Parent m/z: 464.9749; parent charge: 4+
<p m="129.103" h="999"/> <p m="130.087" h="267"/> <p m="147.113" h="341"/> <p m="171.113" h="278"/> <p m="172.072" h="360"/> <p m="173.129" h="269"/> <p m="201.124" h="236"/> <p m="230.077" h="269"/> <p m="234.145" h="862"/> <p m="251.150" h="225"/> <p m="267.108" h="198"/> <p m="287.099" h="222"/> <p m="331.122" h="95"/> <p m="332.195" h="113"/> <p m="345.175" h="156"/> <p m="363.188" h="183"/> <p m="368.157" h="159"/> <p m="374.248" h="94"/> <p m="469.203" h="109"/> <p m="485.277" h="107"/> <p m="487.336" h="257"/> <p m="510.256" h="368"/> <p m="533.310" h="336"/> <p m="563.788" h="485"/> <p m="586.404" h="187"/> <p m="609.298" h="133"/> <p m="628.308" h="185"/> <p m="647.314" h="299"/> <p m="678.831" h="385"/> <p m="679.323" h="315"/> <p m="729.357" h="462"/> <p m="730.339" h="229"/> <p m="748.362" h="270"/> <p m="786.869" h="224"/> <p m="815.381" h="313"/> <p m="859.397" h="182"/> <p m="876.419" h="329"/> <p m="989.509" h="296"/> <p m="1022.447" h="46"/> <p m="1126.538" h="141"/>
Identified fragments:
mz,ion
147.113,y_1
234.145,y_2
363.188,y_3
510.256,y_4
647.314,y_5
748.362,y_6
876.419,y_7
989.509,y_8
563.788,y_9^2+
628.308,y_10^2+
678.831,y_11^2+
729.357,y_12^2+
786.869,y_13^2+
815.381,y_14^2+
171.113,b_2
129.103,y_1-H2O
130.087,y_1-NH3
345.175,y_3-H2O
859.397,y_7-NH3
172.072,GGG internal
230.077,GGD internal
251.150,HI internal
267.108,EH internal
287.099,GGGD internal
368.157,TEH internal
469.203,TTEH internal
Proposed peptide: IGGGDTTEHIQTHFESK - tentative, 50% / LGGGDTTEHIQTHFESK - tentative, 50%
Observed mass: 1855.870 Da

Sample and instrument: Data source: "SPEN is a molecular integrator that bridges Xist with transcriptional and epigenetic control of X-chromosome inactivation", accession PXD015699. organism=Mus musculus. The study asks how the Xist-binding protein SPEN mediates gene silencing during X-chromosome loss of activity in mouse embryos and embryonic stem cells. Proteomics after GFP-trap pull-down from nuclear extracts was used to identify protein partners of SPEN's SPOC domain. Sample conditions: material: nuclear extract; extract: GFP-trap immunoprecipitate. Enzyme: trypsin. Note that the data were acquired on Q Exactive HF-X with HCD fragmentation.